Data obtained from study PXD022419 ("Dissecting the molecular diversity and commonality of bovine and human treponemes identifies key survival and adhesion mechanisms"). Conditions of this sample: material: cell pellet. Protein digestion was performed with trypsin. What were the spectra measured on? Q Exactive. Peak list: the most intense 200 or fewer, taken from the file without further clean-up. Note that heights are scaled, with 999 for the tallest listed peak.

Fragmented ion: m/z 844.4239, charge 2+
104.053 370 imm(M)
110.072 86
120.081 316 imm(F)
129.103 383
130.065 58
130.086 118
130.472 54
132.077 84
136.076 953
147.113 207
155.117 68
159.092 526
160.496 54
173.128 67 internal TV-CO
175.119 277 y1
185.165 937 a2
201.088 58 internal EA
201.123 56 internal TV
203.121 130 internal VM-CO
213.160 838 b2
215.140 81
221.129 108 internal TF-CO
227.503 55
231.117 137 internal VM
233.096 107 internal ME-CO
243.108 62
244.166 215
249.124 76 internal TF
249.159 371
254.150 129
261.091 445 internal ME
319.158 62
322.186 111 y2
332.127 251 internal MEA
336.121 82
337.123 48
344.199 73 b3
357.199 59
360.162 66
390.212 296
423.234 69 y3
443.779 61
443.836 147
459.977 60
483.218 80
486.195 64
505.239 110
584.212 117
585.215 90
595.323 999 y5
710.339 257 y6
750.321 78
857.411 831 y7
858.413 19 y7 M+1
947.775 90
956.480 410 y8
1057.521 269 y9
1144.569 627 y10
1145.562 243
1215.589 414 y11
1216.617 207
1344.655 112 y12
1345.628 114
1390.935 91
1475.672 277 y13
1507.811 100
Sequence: IVMEASTVFDTATFR
Posterior probability: 0.99
Theoretical neutral mass: 1686.8287 Da
Error: +2.7 ppm
Bond coverage: 12 of 14
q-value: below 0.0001
Source protein: 1-acyl-sn-glycerol-3-phosphate acyltransferase (FUT82_00990, A0A0B7GYV1)
Position in protein: 242-256
Stretches of unproven order: I1-V2, T11-A12